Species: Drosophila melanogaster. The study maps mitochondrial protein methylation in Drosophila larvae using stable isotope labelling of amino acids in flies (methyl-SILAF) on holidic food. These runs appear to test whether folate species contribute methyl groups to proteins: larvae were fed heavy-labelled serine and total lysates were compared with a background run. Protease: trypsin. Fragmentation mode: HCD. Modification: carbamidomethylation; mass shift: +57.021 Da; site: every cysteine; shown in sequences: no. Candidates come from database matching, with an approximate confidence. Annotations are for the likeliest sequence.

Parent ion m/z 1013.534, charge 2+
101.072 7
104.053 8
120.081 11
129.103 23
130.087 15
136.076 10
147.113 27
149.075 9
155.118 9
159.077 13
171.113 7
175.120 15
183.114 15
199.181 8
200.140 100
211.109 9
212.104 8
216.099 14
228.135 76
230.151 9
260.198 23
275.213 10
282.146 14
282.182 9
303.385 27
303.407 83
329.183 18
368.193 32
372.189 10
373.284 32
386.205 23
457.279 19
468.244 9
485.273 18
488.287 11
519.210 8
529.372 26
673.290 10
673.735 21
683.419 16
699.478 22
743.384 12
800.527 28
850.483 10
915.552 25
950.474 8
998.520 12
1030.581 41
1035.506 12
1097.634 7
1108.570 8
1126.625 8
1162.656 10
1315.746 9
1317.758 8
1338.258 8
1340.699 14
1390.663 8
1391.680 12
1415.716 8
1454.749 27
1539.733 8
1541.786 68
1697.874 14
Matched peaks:
ion	m/z
y1+ +K	147.113
y2+ +I	260.198
y3+ +L	373.284
y5+ +GV	529.372
y7+ +GL	699.478
y8+ +T	800.527
y9+ +D	915.552
y10+ +D	1030.581
y14+	1340.699
y15+ +N	1454.749
y16+ +S	1541.786
y18+ +GV	1697.874
b2+ +NI	228.135
b3+ +T	329.183
b4+ +G	386.205
b5+ +V	485.273
y1-H2O+	129.103
y1-NH3+	130.087
b2-NH3+	211.109
b4-H2O+	368.193
b5-NH3+	468.244
a2+	200.140
a5+	457.279
int TG	159.077
int GL	171.113
Peptide call: NITGVSNN[-17.0265]GGVDDTGLGVLIK - 0.65 or NITGVSN[-17.0265]NGGVDDTGLGVLIK - 0.05
These differ only in where the modification sits.